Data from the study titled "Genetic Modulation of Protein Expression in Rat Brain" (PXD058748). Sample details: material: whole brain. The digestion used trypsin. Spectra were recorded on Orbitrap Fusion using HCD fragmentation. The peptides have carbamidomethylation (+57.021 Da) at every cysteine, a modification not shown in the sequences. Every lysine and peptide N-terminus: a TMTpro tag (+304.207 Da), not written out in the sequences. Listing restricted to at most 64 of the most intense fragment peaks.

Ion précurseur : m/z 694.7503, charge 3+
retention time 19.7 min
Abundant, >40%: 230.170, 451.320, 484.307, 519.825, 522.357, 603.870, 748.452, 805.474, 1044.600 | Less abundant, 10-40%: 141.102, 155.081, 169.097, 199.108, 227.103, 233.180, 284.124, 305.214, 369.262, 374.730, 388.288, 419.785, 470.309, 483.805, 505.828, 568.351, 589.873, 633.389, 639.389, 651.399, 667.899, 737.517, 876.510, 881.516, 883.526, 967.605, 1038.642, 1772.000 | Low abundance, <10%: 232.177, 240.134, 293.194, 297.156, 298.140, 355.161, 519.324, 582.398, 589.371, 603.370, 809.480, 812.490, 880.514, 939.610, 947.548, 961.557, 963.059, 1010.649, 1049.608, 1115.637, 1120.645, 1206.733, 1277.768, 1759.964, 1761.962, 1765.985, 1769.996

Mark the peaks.
451.320	y1 +K
522.357	y2 +A
651.399	y3 +E
748.452	y4 +P
374.730	y4++
805.474	y5 +G
876.510	y6 +A
947.548	y7 +A
1044.600	y8 +P
1115.637	y9 +A
737.517	b1 +K
369.262	b1++
419.785	b2++ +T
967.605	b3 +E
484.307	b3++
1038.642	b4 +A
519.825	b4++
568.351	b5++ +P
1206.733	b6 +A
603.870	b6++
1277.768	b7 +A
639.389	b7++
667.899	b8++ +G
633.389	y3-H2O
939.610	a3
1010.649	a4
141.102	int. AP-CO
155.081	int. GP
169.097	int. AP
199.108	int. PE-CO
227.103	int. PE
240.134	int. APA
284.124	int. GPE
297.156	int. PAAG
298.140	int. EAP
355.161	int. AGPE
305.214	cleaved tag

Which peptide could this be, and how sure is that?
KTEAPAAGPEAK
Estimated probability: 99%

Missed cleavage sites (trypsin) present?
1 found, after K1.

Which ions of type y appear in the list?
y1, y2, y3, y4, y5, y6, y7, y8 and y9.

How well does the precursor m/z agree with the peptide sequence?
Compared with the calculated m/z (694.7507), the error amounts to -0.6 ppm.

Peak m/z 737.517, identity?
The ion b1 gives the peak at m/z 737.517; it corresponds to the first residue (K), charge 1+.